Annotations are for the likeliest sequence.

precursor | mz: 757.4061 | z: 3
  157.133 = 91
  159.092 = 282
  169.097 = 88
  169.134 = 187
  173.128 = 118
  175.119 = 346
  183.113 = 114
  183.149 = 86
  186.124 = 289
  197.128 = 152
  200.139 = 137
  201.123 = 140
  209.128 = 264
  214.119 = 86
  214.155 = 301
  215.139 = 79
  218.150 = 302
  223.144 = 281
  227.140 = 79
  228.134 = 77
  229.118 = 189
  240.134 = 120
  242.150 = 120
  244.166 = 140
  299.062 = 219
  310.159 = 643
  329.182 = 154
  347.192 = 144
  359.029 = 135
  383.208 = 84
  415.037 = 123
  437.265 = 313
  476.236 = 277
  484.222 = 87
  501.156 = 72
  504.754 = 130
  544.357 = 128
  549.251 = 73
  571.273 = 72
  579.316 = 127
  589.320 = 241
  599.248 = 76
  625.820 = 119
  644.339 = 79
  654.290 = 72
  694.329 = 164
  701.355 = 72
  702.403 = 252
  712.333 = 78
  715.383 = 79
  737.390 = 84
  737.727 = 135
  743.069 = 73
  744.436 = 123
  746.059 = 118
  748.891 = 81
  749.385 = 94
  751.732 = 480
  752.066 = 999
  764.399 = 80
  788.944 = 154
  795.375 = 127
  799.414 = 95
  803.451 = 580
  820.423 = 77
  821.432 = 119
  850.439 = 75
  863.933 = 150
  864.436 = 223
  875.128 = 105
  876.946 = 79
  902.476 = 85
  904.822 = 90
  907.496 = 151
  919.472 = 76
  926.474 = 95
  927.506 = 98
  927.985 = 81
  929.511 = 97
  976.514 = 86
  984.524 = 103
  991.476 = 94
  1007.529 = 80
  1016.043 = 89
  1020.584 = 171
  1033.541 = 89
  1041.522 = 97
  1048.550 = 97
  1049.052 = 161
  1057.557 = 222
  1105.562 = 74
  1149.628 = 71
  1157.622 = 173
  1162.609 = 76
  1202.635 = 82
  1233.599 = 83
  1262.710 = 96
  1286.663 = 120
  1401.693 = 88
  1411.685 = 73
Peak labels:
175.119	y1
544.357	y5
744.436	y7
907.496	y8
1020.584	y9
1149.628	y10
1262.710	y11
788.944	y14(2+)
1057.557	y18(2+)
694.329	b5
795.375	b6
504.754	b8(2+)
625.820	b10(2+)
799.414	b13(2+)
863.933	b14(2+)
927.985	b15(2+)
1048.550	b18(2+)
1049.052	y18-NH3(2+)
991.476	b8-NH3
1233.599	b10-NH3
919.472	b15-NH3(2+)
751.732	p-NH3(3+)
242.150	internal-VAA
329.182	internal-AEK
752.066	p-NH3(3+) isotope
864.436	b14(2+) isotope
Match: RFNFETGRIELYAEKVAAR
Conf.: 99%
Mods: none | Calculated monoisotopic mass: 2269.1967 Da | Error: -0.1 ppm | Matched intensity: 32% | Residues whose order the peaks leave open: F2-E5, G7-R8, V16-A18

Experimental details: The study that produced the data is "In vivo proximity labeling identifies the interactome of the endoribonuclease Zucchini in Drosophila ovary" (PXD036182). Sample origin: Drosophila melanogaster. Sample details: material: ovary; genotype: transgenic Zucchini-TurboID; treatment: bait: Zucchini-TurboID; extract: streptavidin-enriched biotinylated peptides. Digest: trypsin. Spectra were acquired by HCD fragmentation; the instrument was Orbitrap Eclipse.